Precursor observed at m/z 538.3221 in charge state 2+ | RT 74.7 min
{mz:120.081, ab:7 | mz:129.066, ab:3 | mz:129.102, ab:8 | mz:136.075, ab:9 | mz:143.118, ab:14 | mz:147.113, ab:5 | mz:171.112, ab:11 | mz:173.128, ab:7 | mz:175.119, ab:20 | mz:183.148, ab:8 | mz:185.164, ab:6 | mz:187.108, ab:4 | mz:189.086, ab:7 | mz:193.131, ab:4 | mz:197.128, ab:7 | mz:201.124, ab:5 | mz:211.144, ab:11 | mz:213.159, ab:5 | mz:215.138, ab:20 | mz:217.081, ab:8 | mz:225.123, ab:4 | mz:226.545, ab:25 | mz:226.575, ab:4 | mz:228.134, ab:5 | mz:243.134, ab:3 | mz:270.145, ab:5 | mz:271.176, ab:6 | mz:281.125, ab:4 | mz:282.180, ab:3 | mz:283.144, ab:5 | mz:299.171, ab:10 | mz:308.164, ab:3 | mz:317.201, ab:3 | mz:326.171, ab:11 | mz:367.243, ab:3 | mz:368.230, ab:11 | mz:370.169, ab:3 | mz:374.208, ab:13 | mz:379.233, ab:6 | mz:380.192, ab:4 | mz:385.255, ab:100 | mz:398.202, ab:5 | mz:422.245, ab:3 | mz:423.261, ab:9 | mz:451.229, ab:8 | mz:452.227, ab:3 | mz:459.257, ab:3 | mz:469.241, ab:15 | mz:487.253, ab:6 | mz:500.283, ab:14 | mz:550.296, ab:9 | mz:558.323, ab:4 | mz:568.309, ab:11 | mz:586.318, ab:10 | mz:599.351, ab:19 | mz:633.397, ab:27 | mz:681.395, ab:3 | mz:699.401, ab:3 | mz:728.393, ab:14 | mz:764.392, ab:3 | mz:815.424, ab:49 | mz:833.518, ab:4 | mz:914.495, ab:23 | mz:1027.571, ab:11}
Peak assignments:
633.397 y5
215.138 a2
326.171 b3-18
136.075 imm. Y
423.261 y3
129.102 y1-18
147.113 y1
833.518 y7
225.123 b2-18
243.134 b2
317.201 y5^2
First choice: ELTVPIYLK
Probability: 90%
Matched intensity: 16%; Bond coverage: 4 of 8; Source protein: Response regulator containing a CheY-like receiver domain and an HD-GYP domain (Ferpe_1882, H9UEI8); Residues: 259-267; Neutral mass: 1074.630 Da

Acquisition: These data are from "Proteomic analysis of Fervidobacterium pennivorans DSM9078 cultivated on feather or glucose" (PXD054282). The sample under study is from Fervidobacterium pennivorans DSM 9078. Sample details: strain: DSM 9078; genome: CP003260. Proteolysis was carried out with trypsin. The peptides were measured on Orbitrap Exploris 480.